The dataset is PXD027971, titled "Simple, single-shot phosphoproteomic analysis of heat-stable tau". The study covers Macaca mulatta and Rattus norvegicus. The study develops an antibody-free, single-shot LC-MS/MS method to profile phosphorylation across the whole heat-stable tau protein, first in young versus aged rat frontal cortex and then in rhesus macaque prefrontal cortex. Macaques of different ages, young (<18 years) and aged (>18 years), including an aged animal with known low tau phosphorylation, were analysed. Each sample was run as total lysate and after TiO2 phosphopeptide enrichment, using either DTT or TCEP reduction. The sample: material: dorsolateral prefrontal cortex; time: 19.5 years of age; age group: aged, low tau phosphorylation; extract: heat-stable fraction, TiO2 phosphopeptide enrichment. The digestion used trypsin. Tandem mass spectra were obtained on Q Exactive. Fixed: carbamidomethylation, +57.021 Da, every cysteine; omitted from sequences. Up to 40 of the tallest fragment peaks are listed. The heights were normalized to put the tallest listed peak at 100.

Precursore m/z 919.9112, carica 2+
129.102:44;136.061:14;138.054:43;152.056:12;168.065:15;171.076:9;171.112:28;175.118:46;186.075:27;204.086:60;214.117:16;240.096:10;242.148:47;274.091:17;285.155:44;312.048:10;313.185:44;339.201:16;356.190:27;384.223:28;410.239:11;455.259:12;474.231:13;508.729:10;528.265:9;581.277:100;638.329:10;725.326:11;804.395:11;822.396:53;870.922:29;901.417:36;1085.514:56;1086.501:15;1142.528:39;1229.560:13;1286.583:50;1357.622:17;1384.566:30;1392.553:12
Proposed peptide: VAAAAAGSGPSPPGS(+79.97)PGHDR
Chance of being right: 85%
Alternative assignments: VAAAAAGSGPS(+79.97)PPGSPGHDR (15%)
These differ only in where the modification sits.
Modifications: phosphorylation on S15
Mass error: -1.6 ppm
Bond coverage: 7 of 19
Protein match: Phosphatidylinositol 4-kinase type 2 (PI4K2A, A0A1D5QJT5)
Peak assignments for the first candidate: 171.112 -> b_2, 175.118 -> y_1, 214.117 -> AAA internal, 242.148 -> b_3, 285.155 -> AAAA internal, 313.185 -> b_4, 384.223 -> b_5, 455.259 -> b_6, 581.277 -> y_5, 638.329 -> b_9-H2O, 870.922 -> precursor-H3PO4^2+, 901.417 -> y_9-H3PO4, 1085.514 -> y_11-H3PO4, 1142.528 -> y_12-H3PO4, 1229.560 -> y_13-H3PO4, 1286.583 -> y_14-H3PO4, 1357.622 -> y_15-H3PO4, 1384.566 -> y_14